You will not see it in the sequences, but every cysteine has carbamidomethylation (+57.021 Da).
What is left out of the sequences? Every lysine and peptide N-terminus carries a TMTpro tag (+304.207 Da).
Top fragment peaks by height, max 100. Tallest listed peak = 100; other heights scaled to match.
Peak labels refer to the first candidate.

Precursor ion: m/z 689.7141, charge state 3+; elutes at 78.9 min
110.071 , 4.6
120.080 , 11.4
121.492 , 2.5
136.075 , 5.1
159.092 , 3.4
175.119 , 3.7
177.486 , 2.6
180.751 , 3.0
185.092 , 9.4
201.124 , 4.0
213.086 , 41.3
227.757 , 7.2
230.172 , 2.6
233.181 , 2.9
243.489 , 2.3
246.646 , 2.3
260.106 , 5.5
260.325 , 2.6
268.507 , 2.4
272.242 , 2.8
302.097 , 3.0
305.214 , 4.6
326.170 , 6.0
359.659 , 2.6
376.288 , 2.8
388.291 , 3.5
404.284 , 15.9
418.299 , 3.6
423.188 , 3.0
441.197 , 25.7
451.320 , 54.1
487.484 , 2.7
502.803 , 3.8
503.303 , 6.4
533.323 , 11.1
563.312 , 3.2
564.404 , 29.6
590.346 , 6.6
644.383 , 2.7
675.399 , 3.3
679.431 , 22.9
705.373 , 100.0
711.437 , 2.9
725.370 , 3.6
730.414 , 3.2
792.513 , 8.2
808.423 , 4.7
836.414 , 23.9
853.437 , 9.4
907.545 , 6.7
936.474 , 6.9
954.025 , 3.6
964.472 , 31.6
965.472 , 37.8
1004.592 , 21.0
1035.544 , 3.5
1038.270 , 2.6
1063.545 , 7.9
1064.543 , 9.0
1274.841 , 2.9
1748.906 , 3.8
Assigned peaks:
451.320  y1 +K
564.404  y2 +I
679.431  y3 +D
792.513  y4 +L
907.545  y5 +D
1004.592  y6 +P
502.803  y6^2+
404.284  b1 +V
533.323  b2 +E
590.346  b3 +G
705.373  b4 +D
836.414  b5 +M
964.472  b6 +Q
1063.545  b7 +V
376.288  a1
808.423  a5
936.474  a6
1035.544  a7
185.092  PD-28 internal
213.086  PD internal
260.106  MQ internal
302.097  EGD internal
326.170  PDL internal
441.197  PDLD internal
305.214  whole tag
965.472  b6 isotope
1064.543  b7 isotope
Sequence: VEGDMQVPDLDIK, probability 0.99
Molecular formula: C78[13C]14H153N17[15N]4O29S | Calculated mass: 2066.1215 Da | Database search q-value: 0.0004 | Species: Homo sapiens | Precursor neutral mass: 2066.120 Da | Residues the ladder does not order: none

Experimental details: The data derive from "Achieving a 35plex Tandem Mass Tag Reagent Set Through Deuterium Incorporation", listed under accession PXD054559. The material is from Homo sapiens. Sample details: material: cells. Peptides were produced with trypsin as the protease. Fragmentation method: HCD.